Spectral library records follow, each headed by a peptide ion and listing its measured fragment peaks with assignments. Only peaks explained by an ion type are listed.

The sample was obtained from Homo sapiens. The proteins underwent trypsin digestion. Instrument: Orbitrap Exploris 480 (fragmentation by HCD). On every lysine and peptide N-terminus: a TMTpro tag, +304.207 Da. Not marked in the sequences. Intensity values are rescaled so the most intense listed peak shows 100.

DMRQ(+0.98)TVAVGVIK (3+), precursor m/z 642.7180
m=305.214 i=100 [whole tag]; m=451.320 i=97 [y1]; m=420.241 i=69 [b1]; m=632.337 i=50 [b9(2+)]; m=1334.748 i=48 [a10]; m=564.404 i=40 [y2]; m=1263.667 i=32 [b9]; m=554.292 i=32 [b7(2+)]; m=753.952 i=27 [y11(2+)]; m=682.375 i=26 [b10(2+) 13C]
m=720.494 i=25 [y4]; m=920.443 i=24 [b5-NH3]; m=112.087 i=24 [Imm-R-NH3]; m=681.873 i=22 [b10(2+)]; m=1362.741 i=20 [b10]
Estimated confidence: 0.90

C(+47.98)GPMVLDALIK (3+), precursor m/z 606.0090
m=451.320 i=100 [y1]; m=741.323 i=85 [b4]; m=564.405 i=78 [y2]; m=513.230 i=76 [b2]; m=610.282 i=36 [b3]; m=305.214 i=32 [whole tag]; m=456.208 i=24 [b1]; m=713.328 i=21 [a4]; m=328.188 i=20 [internal VLD]; m=840.390 i=14 [b5]
m=812.393 i=10 [a5]
Estimated confidence: 0.90

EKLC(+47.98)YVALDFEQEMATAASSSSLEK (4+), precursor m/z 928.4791
m=490.325 i=100 [b3(2+)]; m=580.362 i=92 [y2]; m=120.081 i=78 [Imm-F]; m=451.320 i=77 [y1]; m=696.890 i=66 [b6(2+)]; m=565.822 i=58 [b4(2+)]; m=647.356 i=56 [b5(2+)]; m=1041.576 i=39 [y7]; m=732.909 i=38 [b7(2+) 13C]; m=693.447 i=37 [y3]
m=732.407 i=33 [b7(2+)]; m=434.257 i=33 [b1]; m=867.510 i=29 [y5]; m=433.783 i=28 [b2(2+)]; m=155.082 i=25 [internal AT-H2O]; m=780.480 i=22 [y4]; m=258.108 i=22 [internal EQ]; m=305.215 i=21 [whole tag]; m=1112.612 i=21 [y8]; m=300.155 i=17 [internal ALD]
m=846.457 i=17 [b9(2+)]; m=1293.698 i=16 [b5]; m=546.392 i=16 [internal KL]; m=1392.767 i=16 [b6]; m=954.546 i=15 [y6]; m=1463.808 i=13 [b7]; m=173.093 i=13 [internal AT]; m=244.129 i=12 [internal ATA]
Estimated confidence: 0.90

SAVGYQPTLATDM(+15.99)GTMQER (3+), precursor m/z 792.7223
m=136.076 i=100 [Imm-Y]; m=619.373 i=94 [b4]; m=175.119 i=45 [y1]; m=782.435 i=38 [b5]; m=463.284 i=37 [b2]; m=305.214 i=37 [whole tag]; m=562.352 i=33 [b3]; m=910.495 i=30 [b6]; m=804.365 i=25 [y7-CH4SO]; m=181.097 i=24 [internal PT-H2O]
m=392.247 i=23 [b1]; m=1020.440 i=21 [y9-CH4SO]; m=1091.479 i=20 [y10-CH4SO]; m=754.441 i=18 [a5]; m=721.329 i=15 [y6]; m=171.113 i=14 [internal AV]; m=199.108 i=13 [internal PT]; m=1402.661 i=12 [y13-CH4SO]; m=158.093 i=11 [y1-NH3]; m=292.129 i=9 [internal YQ]
m=919.393 i=9 [y8-CH4SO]; m=882.498 i=8 [a6]; m=534.358 i=7 [a3]; m=868.363 i=7 [y7]; m=304.161 i=6 [y2]; m=1204.567 i=5 [y11-CH4SO]; m=563.260 i=5 [y4]
Estimated confidence: 0.99

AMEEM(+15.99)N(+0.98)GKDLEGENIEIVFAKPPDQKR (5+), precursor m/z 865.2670
m=1044.613 i=100 [y6]; m=305.215 i=70 [whole tag]; m=175.119 i=67 [y1]; m=897.547 i=59 [y10(2+)]; m=848.013 i=57 [y9(2+)]; m=735.479 i=41 [y3]; m=376.252 i=37 [b1]; m=816.400 i=32 [b9(2+)]; m=120.081 i=32 [Imm-F]; m=636.335 i=31 [b3]
m=765.377 i=31 [b4]; m=954.092 i=31 [y11(2+)]; m=522.808 i=30 [y6(2+)]; m=1018.614 i=26 [y12(2+)]; m=1088.012 i=26 [b14(2+) 13C]; m=507.289 i=26 [b2]; m=963.438 i=25 [b6-CH4SO]; m=720.385 i=21 [internal N(+0.98)GKD]; m=738.961 i=20 [y7(2+)]; m=1027.440 i=19 [b6]
m=750.483 i=18 [internal VFAK]; m=1087.515 i=18 [b14(2+)]; m=679.410 i=17 [y12(3+)]; m=368.244 i=17 [y3(2+)]
Estimated confidence: 0.98